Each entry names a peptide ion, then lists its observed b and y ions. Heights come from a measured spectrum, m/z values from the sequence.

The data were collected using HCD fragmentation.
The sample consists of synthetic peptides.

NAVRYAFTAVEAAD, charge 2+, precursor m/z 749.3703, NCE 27
134.045 100 y1
186.087 70 b2
205.082 270 y2
276.119 140 y3
285.156 40 b3
405.162 140 y4
441.257 50 b4
462.240 180 b8++
497.759 869 b9++
504.230 60 y5
547.293 879 b10++
604.320 50 b5
611.814 999 b11++
647.333 200 b12++
675.357 190 b6
822.426 260 b7
923.473 270 b8
994.510 979 b9
1093.579 589 b10
1213.585 20 y11
1222.621 380 b11
1293.659 130 b12

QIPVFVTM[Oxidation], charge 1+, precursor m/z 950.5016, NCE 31
166.053 160 y1
242.150 230 b2
267.101 749 y2
339.203 70 b3
366.169 220 y3
438.271 80 b4
513.238 370 y4
585.340 170 b5
612.306 20 y5
684.408 150 b6
709.359 999 y6
785.456 30 b7
822.443 10 y7

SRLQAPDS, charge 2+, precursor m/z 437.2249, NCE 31
106.050 200 y1
221.077 50 y2
244.140 80 b2
278.664 40 b5++
318.130 420 y3
357.224 60 b3
389.167 90 y4
485.283 440 b4
556.320 999 b5
768.400 410 b7

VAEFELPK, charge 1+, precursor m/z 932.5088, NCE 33
147.113 150 y1
171.113 240 b2
244.166 999 y2
300.155 500 b3
357.250 430 y3
447.224 320 b4
486.292 130 y4
576.266 609 b5
633.361 140 y5
689.350 210 b6
762.403 60 y6
833.440 30 y7

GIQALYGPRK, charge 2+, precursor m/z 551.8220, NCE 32
147.113 30 y1
171.113 280 b2
299.171 539 b3
310.679 40 y5++
367.221 50 y6++
370.208 420 b4
400.267 100 y3
402.740 40 y7++
457.288 609 y4
466.769 310 y8++
483.293 90 b5
523.311 40 y9++
620.352 999 y5
646.356 20 b6
733.436 609 y6
804.473 919 y7
932.531 470 y8
956.531 20 b9

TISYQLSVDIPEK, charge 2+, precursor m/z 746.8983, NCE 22
147.113 40 y1
215.139 519 b2
276.155 20 y2
302.171 180 b3
373.208 999 y3
465.234 30 b4
486.292 160 y4
514.785 70 y9++
593.293 120 b5
596.316 50 y10++
601.319 180 y5
639.832 150 y11++
696.374 30 y12++
700.388 130 y6
706.377 110 b6
787.420 519 y7
892.477 20 b8
900.504 440 y8
1007.504 120 b9
1028.562 300 y9
1120.589 130 b10
1191.626 190 y10
1278.658 889 y11

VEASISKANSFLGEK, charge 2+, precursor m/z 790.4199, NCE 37
147.113 260 y1
229.118 999 b2
276.155 70 y2
300.155 300 b3
333.177 430 y3
387.187 140 b4
446.261 250 y4
497.272 50 y9++
500.271 20 b5
540.788 60 y10++
587.304 10 b6
593.329 130 y5
597.330 10 y11++
640.846 40 y12++
676.364 50 y13++
680.361 190 y6
740.886 20 y14++
786.436 30 b8
794.404 200 y7
865.441 420 y8
987.511 20 b10
993.536 160 y9
1080.568 460 y10
1134.579 20 b11
1193.652 70 y11
1280.684 70 y12
1351.722 70 y13

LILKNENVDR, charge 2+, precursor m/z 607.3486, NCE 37
175.119 450 y1
227.175 410 b2
290.146 50 y2
356.224 10 b6++
389.214 40 y3
437.723 200 y7++
494.265 130 y8++
503.257 180 y4
550.807 30 y9++
632.300 180 y5
746.343 999 y6
874.438 579 y7
987.522 709 y8
1100.606 30 y9

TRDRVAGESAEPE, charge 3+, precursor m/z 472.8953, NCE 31
148.060 20 y1
245.113 679 y2
373.183 30 b3
443.230 60 b8++
486.746 130 b9++
522.265 240 b10++
586.786 999 b11++

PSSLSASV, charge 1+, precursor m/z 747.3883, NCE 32
185.092 791 b2
205.118 236 y2
272.124 999 b3
276.155 69 y3
363.187 55 y4
385.208 666 b4
472.240 583 b5
476.271 69 y5
543.277 389 b6
630.309 180 b7

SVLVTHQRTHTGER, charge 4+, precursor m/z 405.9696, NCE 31
175.119 60 y1
187.108 140 b2
361.183 30 y3
374.523 190 y9+++
408.206 350 y10+++
428.723 40 y7++
441.229 190 y11+++
462.231 70 y4
478.924 340 y12+++
492.752 260 y8++
561.282 300 y9++
599.290 20 y5
611.805 999 y10++
661.340 240 y11++
700.337 30 y6
717.882 20 y12++

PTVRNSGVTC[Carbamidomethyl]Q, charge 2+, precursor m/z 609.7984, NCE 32
147.076 569 y1
199.108 80 b2
307.107 859 y2
356.690 80 b7++
406.225 140 b8++
408.155 300 y3
454.277 80 b4
456.749 180 b9++
507.223 10 y4
536.764 120 b10++
568.320 60 b5
655.352 90 b6
712.374 280 b7
811.442 999 b8
912.490 709 b9
921.421 70 y8
1020.489 110 y9
1072.520 200 b10
1121.537 110 y10

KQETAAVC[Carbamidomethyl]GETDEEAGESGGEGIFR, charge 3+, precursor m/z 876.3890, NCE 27
175.119 90 y1
322.187 190 y2
386.203 50 b3
487.251 70 b4
492.293 190 y4
540.259 90 y11++
558.288 120 b5
604.781 30 y12++
621.336 50 y5
629.325 210 b6
645.785 50 b12++
678.357 170 y6
728.394 509 b7
735.378 549 y7
774.828 150 b14++
810.346 100 b15++
822.410 819 y8
838.857 40 b16++
888.424 210 b8
903.378 50 b17++
945.446 30 b9
946.894 40 b18++
950.387 60 y18++
951.453 250 y9
999.921 30 y19++
1008.474 999 y10
1074.488 180 b10
1079.512 509 y11
1175.536 110 b11
1208.554 170 y12
1290.563 100 b12
1337.597 50 y13
1419.606 80 b13
1452.624 60 y14
1548.648 70 b14
1553.671 50 y15

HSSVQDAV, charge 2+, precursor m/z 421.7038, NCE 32
118.086 769 y1
189.123 260 y2
225.098 340 b2
270.132 110 b5++
312.130 150 b3
327.646 50 b6++
411.199 549 b4
539.257 220 b5
654.284 999 b6
725.321 110 b7